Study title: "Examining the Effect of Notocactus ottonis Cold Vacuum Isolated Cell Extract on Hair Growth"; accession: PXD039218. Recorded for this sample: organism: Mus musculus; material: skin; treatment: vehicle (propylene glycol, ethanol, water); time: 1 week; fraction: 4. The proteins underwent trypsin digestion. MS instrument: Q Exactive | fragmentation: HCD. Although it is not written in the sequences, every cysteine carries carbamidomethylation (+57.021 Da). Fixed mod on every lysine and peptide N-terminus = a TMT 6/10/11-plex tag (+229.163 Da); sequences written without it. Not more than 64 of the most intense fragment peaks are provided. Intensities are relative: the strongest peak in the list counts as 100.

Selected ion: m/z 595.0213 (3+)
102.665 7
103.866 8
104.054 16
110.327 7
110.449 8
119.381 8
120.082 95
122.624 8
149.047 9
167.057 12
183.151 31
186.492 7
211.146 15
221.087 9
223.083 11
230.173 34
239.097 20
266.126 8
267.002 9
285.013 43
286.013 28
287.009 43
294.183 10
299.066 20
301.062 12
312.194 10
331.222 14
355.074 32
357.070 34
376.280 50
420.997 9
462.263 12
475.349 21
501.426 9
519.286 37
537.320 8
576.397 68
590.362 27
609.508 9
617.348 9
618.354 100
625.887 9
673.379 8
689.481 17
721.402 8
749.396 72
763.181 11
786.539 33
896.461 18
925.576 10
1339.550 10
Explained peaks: Imm-M = 104.054, Imm-F = 120.082, PL-CO internal = 183.151, PL internal = 211.146, cleaved tag = 230.173, TPL-H2O internal = 294.183, TPL internal = 312.194, b1 = 331.222, y1 = 376.280, b2 = 462.263, y2 = 475.349, b3 = 519.286, y3 = 576.397, a4 = 590.362, b4 = 618.354, y4 = 689.481, a5 = 721.402, b5 = 749.396, y5 = 786.539, b6 = 896.461
First choice: TMGVMFTPLTVK [99%]
Formula: C76[13C]8H141N15[15N]2O20S2
Theoretical neutral mass: 1782.0189 Da
Precursor mass error: +13.0 ppm
Matched intensity: 61%
Source protein: Eukaryotic translation initiation factor 3 subunit F (Eif3f, Q9DCH4)
Location: 231-242
Neutral mass: 1782.042 Da
Residues whose order the peaks leave open: none